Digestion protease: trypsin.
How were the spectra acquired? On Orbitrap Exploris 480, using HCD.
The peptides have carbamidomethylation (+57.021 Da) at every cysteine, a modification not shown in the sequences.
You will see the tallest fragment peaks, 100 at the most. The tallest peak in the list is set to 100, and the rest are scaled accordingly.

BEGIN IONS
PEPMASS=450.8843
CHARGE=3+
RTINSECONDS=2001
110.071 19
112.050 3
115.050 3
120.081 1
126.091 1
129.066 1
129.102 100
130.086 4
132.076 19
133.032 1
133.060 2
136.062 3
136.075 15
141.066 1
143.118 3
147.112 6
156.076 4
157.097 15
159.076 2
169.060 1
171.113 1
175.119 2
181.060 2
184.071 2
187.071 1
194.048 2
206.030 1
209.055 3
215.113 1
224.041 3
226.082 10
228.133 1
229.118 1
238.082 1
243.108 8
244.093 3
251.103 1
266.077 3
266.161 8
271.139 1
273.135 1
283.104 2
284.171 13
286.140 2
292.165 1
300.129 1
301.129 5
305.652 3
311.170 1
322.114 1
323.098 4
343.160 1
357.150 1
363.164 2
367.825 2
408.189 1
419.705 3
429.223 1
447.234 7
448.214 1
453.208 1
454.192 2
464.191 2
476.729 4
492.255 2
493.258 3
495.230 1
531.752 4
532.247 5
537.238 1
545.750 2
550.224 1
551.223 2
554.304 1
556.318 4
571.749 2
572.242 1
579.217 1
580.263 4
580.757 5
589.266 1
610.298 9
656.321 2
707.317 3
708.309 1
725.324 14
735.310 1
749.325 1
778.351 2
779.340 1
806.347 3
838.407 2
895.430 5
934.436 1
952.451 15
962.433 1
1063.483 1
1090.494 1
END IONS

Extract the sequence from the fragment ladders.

Taking the precursor at m/z 450.8843 with its charge of 3+, we get a neutral mass of 1349.631 Da.

Starting from water plus a proton (19.018), the y series reads from the C-terminus:
y1 147.112: +128.094 = K
y2 284.171: +137.059 = H
y3 447.234: +163.063 = Y
y4 610.298: +163.064 = Y
y5 725.324: +115.026 = D
y6 838.407: +113.083 = L/I
y7 895.430: +57.023 = G
y8 952.451: +57.021 = G
From the last y ion to the intact peptide (MH+): 398.19 = a stretch that the mass alone does not identify

b ions in order from the N-terminus, measured from a proton (1.007):
b? 157.097: +156.090 = a gap that may be R, or G + V (this step gives no order)
b? 271.139: +114.042 = N

Joining the ladders at b 271.139 and y 952.451: 128.06 = Q

Partial sequence: [gap 156.090]NQGGLDYYHK. I and L are not distinguished.

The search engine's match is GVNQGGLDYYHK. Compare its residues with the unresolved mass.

- GV: calculated 156.090, observed 156.090
The whole peptide comes to 1349.636 Da, against 1349.631 measured.

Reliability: 99%
Identified fragments:
147.112: y1
284.171: y2
447.234: y3
610.298: y4
305.652: y4^2+
725.324: y5
363.164: y5^2+
838.407: y6
419.705: y6^2+
895.430: y7
448.214: y7^2+
952.451: y8
476.729: y8^2+
157.097: b2
271.139: b3
130.086: y1-NH3
266.161: y2-H2O
429.223: y3-H2O
707.317: y5-H2O
934.436: y8-H2O
1063.483: y9-NH3
531.752: y9-H2O^2+
532.247: y9-NH3^2+
589.266: y10-NH3^2+
495.230: b6-H2O
129.102: a2
115.050: GG internal
143.118: GL-CO internal
171.113: GL internal
215.113: NQ-CO internal
228.133: GGL internal
229.118: LD internal
243.108: NQ internal
273.135: YH-CO internal
286.140: GLD internal
300.129: NQG internal
301.129: YH internal
343.160: GGLD internal
357.150: NQGG internal
464.191: YYH internal
579.217: DYYH internal
110.071: Imm-H
136.075: Imm-Y